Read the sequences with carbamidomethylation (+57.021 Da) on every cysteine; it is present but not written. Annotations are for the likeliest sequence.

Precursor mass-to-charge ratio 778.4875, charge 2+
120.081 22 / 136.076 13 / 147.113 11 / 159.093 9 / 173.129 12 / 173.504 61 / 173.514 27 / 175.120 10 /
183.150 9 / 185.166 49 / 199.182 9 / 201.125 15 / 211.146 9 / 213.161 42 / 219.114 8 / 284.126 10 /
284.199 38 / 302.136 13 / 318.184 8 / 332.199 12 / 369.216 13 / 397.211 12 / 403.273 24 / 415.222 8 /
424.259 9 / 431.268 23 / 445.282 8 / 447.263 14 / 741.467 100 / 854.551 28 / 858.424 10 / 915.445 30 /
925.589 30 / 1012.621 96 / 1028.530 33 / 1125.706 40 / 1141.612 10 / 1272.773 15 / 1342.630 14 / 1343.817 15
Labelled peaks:
y1 +R	175.120
y7	741.467
y8 +I	854.551
y9 +A	925.589
y10 +S	1012.621
y11 +I	1125.706
y12 +F	1272.773
y13 +A	1343.817
b2 +LV	213.161
b3 +A	284.199
b4 +F	431.268
a2	185.166
a4	403.273
internal IS-CO	173.129
internal IP-CO	183.150
internal IS	201.125
internal IP	211.146
internal AF	219.114
internal VAF	318.184
internal AFI	332.199
internal SAIP	369.216
imm F	120.081
Match: LVAFISAIPVTLGVR
Conf.: 99%
Chemical formula: C74H126N18O18
Calculated monoisotopic mass: 1554.9497 Da
Precursor mass error: +6.9 ppm
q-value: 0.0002
From protein: Glycylpeptide N-tetradecanoyltransferase (NMT1, P14743)
Taxon: Saccharomyces cerevisiae

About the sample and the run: The sample material stems from Saccharomyces cerevisiae. Proteins were proteolysed with trypsin. Fragmentation was carried out by HCD.